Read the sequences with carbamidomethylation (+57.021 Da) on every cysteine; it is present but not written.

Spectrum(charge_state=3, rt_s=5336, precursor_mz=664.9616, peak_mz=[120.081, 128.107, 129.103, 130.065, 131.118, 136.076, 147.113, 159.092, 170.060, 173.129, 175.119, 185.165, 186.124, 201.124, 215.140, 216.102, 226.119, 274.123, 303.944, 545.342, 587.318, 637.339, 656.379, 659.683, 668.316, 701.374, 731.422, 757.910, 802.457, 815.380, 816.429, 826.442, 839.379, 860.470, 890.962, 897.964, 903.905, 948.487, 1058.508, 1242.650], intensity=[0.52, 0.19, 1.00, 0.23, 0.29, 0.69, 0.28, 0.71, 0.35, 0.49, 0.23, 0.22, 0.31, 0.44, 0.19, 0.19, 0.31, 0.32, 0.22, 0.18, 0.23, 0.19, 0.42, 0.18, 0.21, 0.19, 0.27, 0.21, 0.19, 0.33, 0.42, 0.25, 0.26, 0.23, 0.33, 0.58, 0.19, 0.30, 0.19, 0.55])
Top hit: WENCMTIDKFSWGYR
Confidence in the match: 90%
Molecular formula: C90H125N23O25S2; Intensity explained: 25%; Bond coverage: 6 of 14; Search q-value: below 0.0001; Protein: Plasma alpha-L-fucosidase (Fuca2, Q99KR8); Residues: 285-299; Taxon: Mus musculus; Stretches of unproven order: N3-I7, D8-K9, S11-Y14
Matched peaks:
imm W: 159.09
imm Y: 136.08
imm F: 120.08
y6: 815.38
y13++: 839.38
y1: 175.12
y5: 668.32
y14++: 903.91
y8: 1058.51

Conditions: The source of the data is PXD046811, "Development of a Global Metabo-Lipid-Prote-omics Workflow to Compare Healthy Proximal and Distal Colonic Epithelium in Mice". The sample analysed here came from Mus musculus. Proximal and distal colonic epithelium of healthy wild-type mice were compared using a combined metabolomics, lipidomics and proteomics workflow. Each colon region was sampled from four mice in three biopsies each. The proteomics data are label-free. Conditions of this sample: genotype: wild type; health: healthy. enzyme=trypsin. Acquisition: HCD on Q Exactive HF-X.